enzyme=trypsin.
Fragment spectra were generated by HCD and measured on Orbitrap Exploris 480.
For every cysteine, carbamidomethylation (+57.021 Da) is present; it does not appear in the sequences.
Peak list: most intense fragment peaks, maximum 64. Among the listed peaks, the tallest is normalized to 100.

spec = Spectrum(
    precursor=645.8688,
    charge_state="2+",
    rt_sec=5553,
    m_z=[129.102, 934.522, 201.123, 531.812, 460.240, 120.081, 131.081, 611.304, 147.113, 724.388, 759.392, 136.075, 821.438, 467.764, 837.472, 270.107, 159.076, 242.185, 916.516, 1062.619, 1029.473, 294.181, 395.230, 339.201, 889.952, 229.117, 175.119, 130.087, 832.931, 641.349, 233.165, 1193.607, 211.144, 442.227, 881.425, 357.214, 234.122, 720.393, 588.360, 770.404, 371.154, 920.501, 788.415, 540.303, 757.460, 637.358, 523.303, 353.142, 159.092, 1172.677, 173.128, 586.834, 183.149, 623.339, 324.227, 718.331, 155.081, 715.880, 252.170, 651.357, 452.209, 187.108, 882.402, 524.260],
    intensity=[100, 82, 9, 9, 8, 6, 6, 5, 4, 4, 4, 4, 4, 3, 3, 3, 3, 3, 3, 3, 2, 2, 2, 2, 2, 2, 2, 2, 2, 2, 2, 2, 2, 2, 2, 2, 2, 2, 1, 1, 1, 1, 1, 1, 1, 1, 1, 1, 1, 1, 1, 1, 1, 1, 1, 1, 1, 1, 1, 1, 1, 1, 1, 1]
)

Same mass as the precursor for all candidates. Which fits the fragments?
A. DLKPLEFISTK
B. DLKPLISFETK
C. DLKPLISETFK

Answer C: DLKPLISETFK.

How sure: 99%
Fragment matches: y1-H2O (129.102), y8 (934.522), a2 (201.123), y9^2+ (531.812), F immonium (120.081), y5 (611.304), y1 (147.113), y6 (724.388), y8^2+ (467.764), y7 (837.472), int. LK (242.185), y8-H2O (916.516), y9 (1062.619), y2 (294.181), y3 (395.230), b3-H2O (339.201), b2 (229.117), y1-NH3 (130.087), int. PLISET (641.349), int. PL (211.144), b3 (357.214), y10^2+ (588.360), int. PLISE (540.303), prec-NH3^2+ (637.358), y9-NH3^2+ (523.303), int. PL-CO (183.149), int. PLI (324.227)